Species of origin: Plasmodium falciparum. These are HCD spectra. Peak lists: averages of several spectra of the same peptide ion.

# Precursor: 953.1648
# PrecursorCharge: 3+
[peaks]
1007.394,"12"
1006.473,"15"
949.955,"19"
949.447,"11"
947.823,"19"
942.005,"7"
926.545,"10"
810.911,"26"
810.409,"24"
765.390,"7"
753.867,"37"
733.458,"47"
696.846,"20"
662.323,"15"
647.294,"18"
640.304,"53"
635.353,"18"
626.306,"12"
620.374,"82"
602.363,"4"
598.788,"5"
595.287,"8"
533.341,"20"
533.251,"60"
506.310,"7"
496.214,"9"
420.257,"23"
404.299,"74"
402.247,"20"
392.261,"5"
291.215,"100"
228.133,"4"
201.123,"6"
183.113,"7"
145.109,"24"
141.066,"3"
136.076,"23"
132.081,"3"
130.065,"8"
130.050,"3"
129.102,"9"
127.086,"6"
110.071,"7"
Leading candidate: [+144.1021]-LC[+57.0215]DNMNDK[+144.1021]INIYDNIISEIK[+144.1021]
Confidence: very high, 99%
PTMs: an iTRAQ 4-plex tag on the N-terminus, carbamidomethylation on C2, an iTRAQ 4-plex tag on K8 and an iTRAQ 4-plex tag on K20
Formula: C115[13C]9H205N30[15N]3O39S2
Calculated monoisotopic mass: 2856.4727 Da
Share of listed intensity explained: 76%
Cleavages seen: 13 of 19
Peak annotations:
291.215	y1
404.299	y2
533.341	y3
620.374	y4
733.458	y5
533.251	b3
647.294	b4
640.304	b8(2+)
696.846	b9(2+)
753.867	b10(2+)
810.409	b11(2+)
949.447	b13(2+)
1006.473	b14(2+)
602.363	y4-H2O
183.113	internal IS-H2O
201.123	internal IS
228.133	internal IN
136.076	Y immonium
145.109	tag ion
810.911	b11(2+)+i
949.955	b13(2+)+i